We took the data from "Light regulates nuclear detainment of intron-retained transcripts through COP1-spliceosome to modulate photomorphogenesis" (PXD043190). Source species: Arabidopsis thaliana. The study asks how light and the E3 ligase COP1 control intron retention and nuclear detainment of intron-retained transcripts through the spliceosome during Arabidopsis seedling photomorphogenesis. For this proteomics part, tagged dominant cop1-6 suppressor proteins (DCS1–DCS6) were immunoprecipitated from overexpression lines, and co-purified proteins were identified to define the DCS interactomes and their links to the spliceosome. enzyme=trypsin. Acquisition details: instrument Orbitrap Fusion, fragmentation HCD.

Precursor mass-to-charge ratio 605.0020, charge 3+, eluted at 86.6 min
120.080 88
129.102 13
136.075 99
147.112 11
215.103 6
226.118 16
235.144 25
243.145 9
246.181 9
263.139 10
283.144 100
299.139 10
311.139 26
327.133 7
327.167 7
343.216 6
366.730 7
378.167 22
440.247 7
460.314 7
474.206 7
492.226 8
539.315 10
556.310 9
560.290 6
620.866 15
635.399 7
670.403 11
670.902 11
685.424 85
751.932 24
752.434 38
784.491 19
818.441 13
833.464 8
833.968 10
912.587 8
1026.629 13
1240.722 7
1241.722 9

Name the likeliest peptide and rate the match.
FYYVDVNKVPQTLVK
Probability correct: 0.99

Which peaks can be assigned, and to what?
[(147.112, "y1"), (246.181, "y2"), (460.314, "y4"), (685.424, "y6"), (343.216, "y6 2+"), (784.491, "y7"), (912.587, "y8"), (1026.629, "y9"), (1240.722, "y11"), (620.866, "y11 2+"), (670.403, "y12 2+"), (751.932, "y13 2+"), (833.464, "y14 2+"), (311.139, "b2"), (474.206, "b3"), (129.102, "y1-H2O"), (283.144, "a2"), (215.103, "internal VD"), (226.118, "internal PQ"), (235.144, "internal YV-CO"), (243.145, "internal NK"), (263.139, "internal YV"), (299.139, "internal YY-CO"), (327.133, "internal YY"), (327.167, "internal PQT"), (378.167, "internal YVD"), (440.247, "internal PQTL"), (539.315, "internal PQTLV"), (120.080, "Imm-F"), (136.075, "Imm-Y"), (670.902, "y12 2+ isotope"), (752.434, "y13 2+ isotope"), (833.968, "y14 2+ isotope"), (1241.722, "y11 isotope")]

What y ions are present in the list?
y1, y2, y4, y6, y7, y8, y9, y11, y12, y13 and y14.

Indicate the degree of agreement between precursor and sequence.
The expected m/z is 605.0013, making the error +1.1 ppm.